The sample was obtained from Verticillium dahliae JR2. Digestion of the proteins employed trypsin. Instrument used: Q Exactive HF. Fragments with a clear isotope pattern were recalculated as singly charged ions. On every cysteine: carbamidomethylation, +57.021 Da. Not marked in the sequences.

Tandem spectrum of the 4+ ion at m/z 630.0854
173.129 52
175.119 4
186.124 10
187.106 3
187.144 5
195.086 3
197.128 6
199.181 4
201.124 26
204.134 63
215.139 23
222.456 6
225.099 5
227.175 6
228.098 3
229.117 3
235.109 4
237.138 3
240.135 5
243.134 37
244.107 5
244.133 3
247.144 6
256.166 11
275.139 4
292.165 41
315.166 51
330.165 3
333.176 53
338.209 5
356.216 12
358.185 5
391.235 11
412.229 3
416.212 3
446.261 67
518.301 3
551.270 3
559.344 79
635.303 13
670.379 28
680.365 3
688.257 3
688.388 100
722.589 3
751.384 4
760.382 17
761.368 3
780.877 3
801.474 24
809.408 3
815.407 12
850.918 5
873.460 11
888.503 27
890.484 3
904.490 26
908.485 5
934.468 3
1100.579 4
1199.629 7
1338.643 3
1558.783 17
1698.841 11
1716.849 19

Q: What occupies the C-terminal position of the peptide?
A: K (lysine).

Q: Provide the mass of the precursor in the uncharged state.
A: A neutral mass of 2516.312 Da follows from (m/z − 1.00728) × 4.

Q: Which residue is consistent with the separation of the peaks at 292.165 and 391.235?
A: Spacing 99.070 -> valine (V), residue mass 99.068.

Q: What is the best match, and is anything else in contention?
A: YKVEDKLSHVSTGGGASLELLEGK
Confidence in the match: 99%

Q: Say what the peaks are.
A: internal-LS-CO at 173.129, y2-H2O at 186.124, y2-NH3 at 187.106, internal-LL-CO at 199.181, internal-LS at 201.124, y2 at 204.134, internal-LE-CO at 215.139, internal-SH at 225.099, internal-LL at 227.175, internal-VE at 229.117, internal-LE at 243.134, b2-NH3 at 275.139, b2 at 292.165, y3-H2O at 315.166, internal-SLE at 330.165, y3 at 333.176, internal-LEL-H2O at 338.209, internal-LEL at 356.216, b3 at 391.235, y4 at 446.261, y5 at 559.344, b5 at 635.303, y6-H2O at 670.379, y6 at 688.388, b14(2+) at 751.384, y7 at 801.474, b16(2+) at 815.407, y8 at 888.503, b9 at 1100.579, b15 at 1558.783, b17-H2O at 1698.841, b17 at 1716.849

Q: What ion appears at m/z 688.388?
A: The signal at m/z 688.388 corresponds to y6, namely the last 6 residues (ELLEGK), charge 1+.

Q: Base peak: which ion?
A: What appears at m/z 688.388 is y6, namely the last 6 residues (ELLEGK), charge 1+.

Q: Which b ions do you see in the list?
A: b2, b3, b5, b9, b14, b15, b16 and b17.